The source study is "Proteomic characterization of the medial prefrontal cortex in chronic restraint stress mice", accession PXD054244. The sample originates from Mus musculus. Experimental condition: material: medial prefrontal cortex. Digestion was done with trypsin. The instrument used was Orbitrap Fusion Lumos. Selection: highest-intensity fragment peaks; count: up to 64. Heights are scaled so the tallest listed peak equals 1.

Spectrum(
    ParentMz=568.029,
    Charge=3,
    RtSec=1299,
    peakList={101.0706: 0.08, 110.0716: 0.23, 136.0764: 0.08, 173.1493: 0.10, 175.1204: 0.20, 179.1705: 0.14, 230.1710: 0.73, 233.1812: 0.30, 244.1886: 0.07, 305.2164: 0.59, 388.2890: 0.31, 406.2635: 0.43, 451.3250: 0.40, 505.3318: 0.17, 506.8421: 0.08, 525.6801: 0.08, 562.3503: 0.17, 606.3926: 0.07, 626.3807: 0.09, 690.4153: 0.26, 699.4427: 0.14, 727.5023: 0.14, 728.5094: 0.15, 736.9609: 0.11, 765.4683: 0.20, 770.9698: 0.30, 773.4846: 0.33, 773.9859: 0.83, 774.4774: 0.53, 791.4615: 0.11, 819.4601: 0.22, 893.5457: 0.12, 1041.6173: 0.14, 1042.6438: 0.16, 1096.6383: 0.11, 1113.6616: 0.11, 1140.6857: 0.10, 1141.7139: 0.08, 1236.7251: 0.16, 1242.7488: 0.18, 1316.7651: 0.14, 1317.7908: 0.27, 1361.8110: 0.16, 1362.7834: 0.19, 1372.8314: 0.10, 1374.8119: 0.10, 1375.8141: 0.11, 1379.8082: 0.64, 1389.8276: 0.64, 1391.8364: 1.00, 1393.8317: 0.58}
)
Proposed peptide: (tmtpro)-TVGQEK(tmtpro)K(tmtpro), 90%
Calculated mass: 1701.0607 Da; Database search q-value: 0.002; Stretches of unproven order: none
Identified fragments:
101.0706  immonium Q
305.2164  intact tag
406.2635  b1
451.3250  y1
505.3318  b2
506.8421  y3²⁺
562.3503  b3
626.3807  b6²⁺
690.4153  b4
791.4615  a5
819.4601  b5